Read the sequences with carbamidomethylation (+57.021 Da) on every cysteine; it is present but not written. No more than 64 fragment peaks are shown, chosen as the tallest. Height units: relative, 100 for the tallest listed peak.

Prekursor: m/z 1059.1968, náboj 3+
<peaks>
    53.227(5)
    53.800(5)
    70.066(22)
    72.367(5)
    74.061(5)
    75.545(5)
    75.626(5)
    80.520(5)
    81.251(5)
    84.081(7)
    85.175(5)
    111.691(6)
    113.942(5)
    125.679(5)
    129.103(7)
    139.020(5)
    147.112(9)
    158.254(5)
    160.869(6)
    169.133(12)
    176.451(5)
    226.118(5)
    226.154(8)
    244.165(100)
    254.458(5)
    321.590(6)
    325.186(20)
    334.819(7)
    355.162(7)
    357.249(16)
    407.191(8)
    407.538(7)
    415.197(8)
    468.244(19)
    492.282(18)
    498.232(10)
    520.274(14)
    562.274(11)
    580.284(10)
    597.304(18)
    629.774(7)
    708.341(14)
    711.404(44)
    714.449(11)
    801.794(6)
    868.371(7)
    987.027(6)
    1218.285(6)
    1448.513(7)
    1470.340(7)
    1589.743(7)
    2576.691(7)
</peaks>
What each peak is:
147.112 → y1 +K
74.061 → y1^2+
244.165 → y2 +P
357.249 → y3 +I
711.404 → y6 +PQE
580.284 → b6
708.341 → b7 +Q
868.371 → b8 +C
129.103 → y1-H2O
226.154 → y2-H2O
562.274 → b6-H2O
226.118 → internal QP
325.186 → internal PVQ
355.162 → internal PQE
415.197 → internal PGPY
468.244 → internal ELPQ
70.066 → imm(P)
84.081 → imm(K-NH3)
Peptide matches:
1. HANASVQCPVQPGPYTVSETVELPQEIPK	90%
Modified residues: only the fixed ones | Bonds covered: 7 of 28 | Species: Cryptococcus neoformans | Measured neutral mass: 3174.569 Da | Order not shown by the fragments: H1-V6, P9-L23, P24-E26

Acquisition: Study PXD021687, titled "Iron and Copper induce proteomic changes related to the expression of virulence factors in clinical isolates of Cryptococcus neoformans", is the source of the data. The sample was sourced from Cryptococcus neoformans VNI. The protein sample was treated with trypsin for digestion. The spectra were recorded on Q Exactive HF.